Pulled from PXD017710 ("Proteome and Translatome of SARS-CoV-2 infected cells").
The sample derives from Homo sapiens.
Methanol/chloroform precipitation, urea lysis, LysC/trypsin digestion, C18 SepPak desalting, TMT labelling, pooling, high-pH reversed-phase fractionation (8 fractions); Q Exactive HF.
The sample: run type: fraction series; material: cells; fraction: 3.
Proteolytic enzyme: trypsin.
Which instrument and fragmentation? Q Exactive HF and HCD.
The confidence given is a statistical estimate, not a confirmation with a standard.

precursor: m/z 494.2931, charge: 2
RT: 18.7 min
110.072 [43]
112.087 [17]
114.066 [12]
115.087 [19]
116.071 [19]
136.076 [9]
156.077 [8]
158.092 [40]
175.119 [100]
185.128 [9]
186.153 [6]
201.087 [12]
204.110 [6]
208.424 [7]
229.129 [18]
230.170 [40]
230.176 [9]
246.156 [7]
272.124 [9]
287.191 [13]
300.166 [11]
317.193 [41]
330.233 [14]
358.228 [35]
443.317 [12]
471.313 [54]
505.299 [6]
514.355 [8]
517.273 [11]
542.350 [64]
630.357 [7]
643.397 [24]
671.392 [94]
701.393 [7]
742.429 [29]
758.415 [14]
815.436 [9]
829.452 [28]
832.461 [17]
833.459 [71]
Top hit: [+229.1629]-GALAEAAR
Probability correct: 0.99
Modified residues: a TMT 6/10/11-plex tag on the N-terminus | Molecular formula: C39[13C]4H75N12[15N]O13 | Monoisotopic mass: 986.5712 Da | Error: +0.5 ppm | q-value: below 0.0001 | Source protein: Proline-rich AKT1 substrate 1 (AKT1S1, Q96B36) | Position in protein: 52-59 | Measured neutral mass: 986.572 Da | Order not fixed by the main ion series: none
Peak assignments: imm R-NH3 (112.09); y(1)-NH3 (158.09); y(1) (175.12); internal AL (185.13); internal AE (201.09); y(2)-NH3 (229.13); whole tag (230.17); y(2) (246.16); internal AEA (272.12); b(1) (287.19); y(3)-NH3 (300.17); y(3) (317.19); a(2) (330.23); b(2) (358.23); a(3) (443.32); b(3) (471.31); a(4) (514.36); y(5) (517.27); b(4) (542.35); y(6) (630.36); a(5) (643.40); b(5) (671.39); y(7) (701.39); b(6) (742.43)